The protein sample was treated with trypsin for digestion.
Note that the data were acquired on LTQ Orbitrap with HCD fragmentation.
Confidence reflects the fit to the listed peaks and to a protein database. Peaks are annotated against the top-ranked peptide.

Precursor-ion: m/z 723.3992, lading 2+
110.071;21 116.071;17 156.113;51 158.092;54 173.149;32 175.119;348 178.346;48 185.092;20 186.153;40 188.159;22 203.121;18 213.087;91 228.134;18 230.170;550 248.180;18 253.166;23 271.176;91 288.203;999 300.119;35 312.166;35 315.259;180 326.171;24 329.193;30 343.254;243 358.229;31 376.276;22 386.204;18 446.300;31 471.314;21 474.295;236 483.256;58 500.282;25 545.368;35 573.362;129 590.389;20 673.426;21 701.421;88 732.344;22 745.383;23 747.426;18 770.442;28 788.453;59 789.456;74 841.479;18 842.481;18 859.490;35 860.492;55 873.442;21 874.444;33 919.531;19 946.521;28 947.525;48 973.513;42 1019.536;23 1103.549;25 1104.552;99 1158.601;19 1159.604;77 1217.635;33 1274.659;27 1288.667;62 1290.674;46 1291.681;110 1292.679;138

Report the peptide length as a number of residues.
11 residues long.

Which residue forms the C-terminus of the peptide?
Arginine [R].

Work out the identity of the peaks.
175.119 (y1+ +R) | 288.203 (y2+ +I) | 500.282 (y4+ +PD) | 745.383 (y7+ +SAS) | 873.442 (y8+ +Q) | 1103.549 (y10+ +MV) | 343.254 (b1+ +(tmt)-I) | 474.295 (b2+ +M) | 573.362 (b3+ +V) | 701.421 (b4+ +Q) | 788.453 (b5+ +S) | 859.490 (b6+ +A) | 946.521 (b7+ +S) | 1158.601 (b9+ +PD) | 158.092 (y1-NH3+) | 271.176 (y2-NH3+) | 386.204 (y3-NH3+) | 483.256 (y4-NH3+) | 770.442 (b5-H2O+) | 841.479 (b6-H2O+) | 315.259 (a1+) | 446.300 (a2+) | 545.368 (a3+) | 673.426 (a4+) | 185.092 (internal SP) | 213.087 (internal PD) | 228.134 (internal VQ) | 300.119 (internal SPD) | 326.171 (internal PDI) | 230.170 (whole tag) | 842.481 (b6-H2O+ 13C)

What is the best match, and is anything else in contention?
(tmt)-IMVQSASPDIR, 0.99

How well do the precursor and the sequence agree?
Since the calculated m/z is 723.4028, the error works out to -5.0 ppm.

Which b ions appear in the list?
b1, b2, b3, b4, b5, b6, b7 and b9.

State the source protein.
Kinesin-like protein KIF13B (KIF13B, Q9NQT8, Homo sapiens), residues 1491 to 1501.